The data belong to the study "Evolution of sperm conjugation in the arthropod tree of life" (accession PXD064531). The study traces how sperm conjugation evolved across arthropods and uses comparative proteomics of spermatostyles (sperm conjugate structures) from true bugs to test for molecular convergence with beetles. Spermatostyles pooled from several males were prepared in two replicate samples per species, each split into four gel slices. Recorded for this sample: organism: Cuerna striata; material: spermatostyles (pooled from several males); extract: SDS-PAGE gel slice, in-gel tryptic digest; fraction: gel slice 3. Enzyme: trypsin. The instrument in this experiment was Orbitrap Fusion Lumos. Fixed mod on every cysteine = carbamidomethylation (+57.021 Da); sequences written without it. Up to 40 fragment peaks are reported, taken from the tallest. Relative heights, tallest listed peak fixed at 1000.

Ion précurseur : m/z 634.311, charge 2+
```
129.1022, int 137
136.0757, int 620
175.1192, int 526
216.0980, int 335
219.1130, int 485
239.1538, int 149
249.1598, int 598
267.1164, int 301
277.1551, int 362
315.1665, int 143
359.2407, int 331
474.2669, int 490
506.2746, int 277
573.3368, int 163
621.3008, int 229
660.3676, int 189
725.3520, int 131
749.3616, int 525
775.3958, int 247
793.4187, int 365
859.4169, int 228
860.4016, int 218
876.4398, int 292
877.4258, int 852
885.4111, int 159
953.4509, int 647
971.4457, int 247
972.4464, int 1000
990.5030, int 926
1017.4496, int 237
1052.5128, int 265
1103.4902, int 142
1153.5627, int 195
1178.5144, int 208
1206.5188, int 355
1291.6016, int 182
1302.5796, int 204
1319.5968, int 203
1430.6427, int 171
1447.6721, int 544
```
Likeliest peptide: TNVCYNLLDR
Confidence in the match: fairly confident
Formula: C53H86N16O18S | Calculated monoisotopic mass: 1266.6027 Da | Share of listed intensity explained: 21% | Backbone bonds with an ion: 4 of 9 | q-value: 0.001 | Residues the ladder does not order: T1-N2, Y5-D9
Fragment assignments:
- 175.1192: y1
- 793.4187: y6
- 953.4509: y7
- 1052.5128: y8
- 216.0980: b2
- 315.1665: b3
- 136.0757: Y immonium
Probable co-eluting peptide: IYIQQDMSIR, 2+, precursor 633.83. Ions: b2 277.1551, y4 506.2746, y5 621.3008, y6 749.3616, y7 877.4258, y8 990.5030, y9 1153.5627